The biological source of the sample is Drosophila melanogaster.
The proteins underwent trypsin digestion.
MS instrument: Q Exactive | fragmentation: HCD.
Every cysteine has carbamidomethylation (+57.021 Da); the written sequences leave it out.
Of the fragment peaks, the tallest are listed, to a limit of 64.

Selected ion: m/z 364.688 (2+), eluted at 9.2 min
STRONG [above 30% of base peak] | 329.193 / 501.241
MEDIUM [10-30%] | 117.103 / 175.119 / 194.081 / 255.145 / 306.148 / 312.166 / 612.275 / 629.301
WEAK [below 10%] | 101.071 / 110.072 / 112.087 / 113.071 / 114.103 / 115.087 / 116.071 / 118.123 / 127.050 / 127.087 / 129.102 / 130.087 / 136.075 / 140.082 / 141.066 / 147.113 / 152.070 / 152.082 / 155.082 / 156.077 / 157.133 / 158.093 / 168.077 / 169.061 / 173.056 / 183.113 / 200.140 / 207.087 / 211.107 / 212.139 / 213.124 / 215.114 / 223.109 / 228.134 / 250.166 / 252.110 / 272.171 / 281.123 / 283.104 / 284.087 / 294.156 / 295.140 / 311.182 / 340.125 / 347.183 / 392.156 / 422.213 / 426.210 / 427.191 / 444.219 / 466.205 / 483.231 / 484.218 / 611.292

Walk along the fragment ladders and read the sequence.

The precursor ion (m/z 364.688, charge 2+) has a neutral mass of 727.361 Da.

y series, C-terminal residue first, counted from water plus a proton (19.018):
y1 175.119: +156.101 = R
y2 272.171: +97.052 = P
y3 329.193: +57.022 = G
y4 444.219: +115.026 = D
y5 501.241: +57.022 = G
y6 629.301: +128.060 = Q
From the end of the y ladder to the whole peptide (MH+): 99.07 = V

Matched peptide: VQGDGPR. Calculated mass: 727.361 Da.

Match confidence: 0.99
Matched peaks: 175.119 is y1 +R, 272.171 is y2 +P, 329.193 is y3 +G, 444.219 is y4 +D, 501.241 is y5 +G, 629.301 is y6 +Q, 228.134 is b2 +VQ, 158.093 is y1-NH3, 255.145 is y2-NH3, 311.182 is y3-H2O, 312.166 is y3-NH3, 426.210 is y4-H2O, 427.191 is y4-NH3, 483.231 is y5-H2O, 484.218 is y5-NH3, 611.292 is y6-H2O, 612.275 is y6-NH3, 306.148 is y6-H2O^2, 211.107 is b2-NH3, 200.140 is a2, 127.087 is int(GP-CO), 155.082 is int(GP), 173.056 is int(GD), 101.071 is immonium Q, 112.087 is immonium R-NH3